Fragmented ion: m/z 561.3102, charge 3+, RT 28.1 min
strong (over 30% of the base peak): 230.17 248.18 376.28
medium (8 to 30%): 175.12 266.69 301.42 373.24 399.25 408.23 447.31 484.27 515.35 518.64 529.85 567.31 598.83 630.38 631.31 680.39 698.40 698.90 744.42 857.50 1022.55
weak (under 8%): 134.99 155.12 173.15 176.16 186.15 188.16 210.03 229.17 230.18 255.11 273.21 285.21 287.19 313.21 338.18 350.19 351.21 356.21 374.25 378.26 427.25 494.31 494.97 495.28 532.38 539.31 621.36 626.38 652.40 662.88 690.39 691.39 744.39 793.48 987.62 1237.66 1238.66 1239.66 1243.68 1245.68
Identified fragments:
* 230.17 = whole tag
* 266.69 = y2 2+
* 376.28 = y1
* 427.25 = b2-CH4SO
* 484.27 = b3-CH4SO
* 494.31 = y6 2+
* 515.35 = y2-NH3
* 532.38 = y2
* 630.38 = y3-NH3
* 631.31 = b4-CH4SO
* 744.39 = b5-CH4SO
* 744.42 = y4-NH3
* 857.50 = y5-NH3
* 987.62 = y6
Ranked matches:
1) (+229.16)-M(+15.99)NGM(+15.99)LLNDRK(+229.16) [probable]
Elemental formula: C64[13C]8H126N18[15N]2O21S2; Calculated monoisotopic mass: 1680.9057 Da; Mass error: +1.8 ppm; Cleavages seen: 3 of 9; Measured neutral mass: 1680.909 Da; Residues whose order the peaks leave open: M1-M4, L5-D8

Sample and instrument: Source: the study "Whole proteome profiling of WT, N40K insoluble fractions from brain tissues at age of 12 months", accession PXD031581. Material from Mus musculus was analysed. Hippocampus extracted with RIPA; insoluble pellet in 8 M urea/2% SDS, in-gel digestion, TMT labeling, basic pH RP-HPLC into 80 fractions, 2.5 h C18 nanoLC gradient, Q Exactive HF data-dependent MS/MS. Experimental condition: run type: fraction series; material: hippocampus; time: 12 months of age; extract: RIPA-insoluble fraction (8 M urea, 2% SDS); tmt mix: wild type and N40K transgenic; fraction: 25. Digested with trypsin. Mass spectrometer: Q Exactive HF. Fragmentation method: HCD.